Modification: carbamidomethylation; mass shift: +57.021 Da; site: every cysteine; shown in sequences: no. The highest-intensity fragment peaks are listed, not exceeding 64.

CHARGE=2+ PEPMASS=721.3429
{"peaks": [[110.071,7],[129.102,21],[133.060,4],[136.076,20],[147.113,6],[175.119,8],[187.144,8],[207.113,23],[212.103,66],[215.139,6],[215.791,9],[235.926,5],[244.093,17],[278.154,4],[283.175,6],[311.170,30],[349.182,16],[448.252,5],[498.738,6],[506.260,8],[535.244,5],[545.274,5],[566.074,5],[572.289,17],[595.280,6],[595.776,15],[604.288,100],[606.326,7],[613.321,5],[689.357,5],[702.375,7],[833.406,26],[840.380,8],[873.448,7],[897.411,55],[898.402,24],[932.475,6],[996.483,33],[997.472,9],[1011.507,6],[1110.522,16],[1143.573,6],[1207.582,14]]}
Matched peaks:
m/z 175.119: y1
m/z 349.182: y3
m/z 448.252: y4
m/z 606.326: y6
m/z 840.380: y8
m/z 897.411: y9
m/z 996.483: y10
m/z 498.738: y10^2
m/z 1110.522: y11
m/z 1207.582: y12
m/z 604.288: y12^2
m/z 545.274: b5
m/z 689.357: y7-64
m/z 833.406: y9-64
m/z 932.475: y10-64
m/z 1143.573: y12-64
m/z 572.289: y12-64^2
m/z 595.280: y12-18^2
m/z 595.776: y12-17^2
m/z 207.113: a2
m/z 212.103: internal PN
m/z 311.170: internal PNV
m/z 136.076: Y immonium
Peptide call: AYPNVGSM(ox)SAVSSR [confident, 99%]
Modifications: oxidation on M8
Formula: C59H96N18O22S
Cleavages seen: 9 of 13
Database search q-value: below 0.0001
Residues whose order the peaks leave open: A1-Y2, S7-M8, S9-A10

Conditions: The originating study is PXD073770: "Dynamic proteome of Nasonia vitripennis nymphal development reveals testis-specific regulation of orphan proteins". This one is from Nasonia vitripennis. Digested with trypsin. What were the spectra measured on? Q Exactive HF.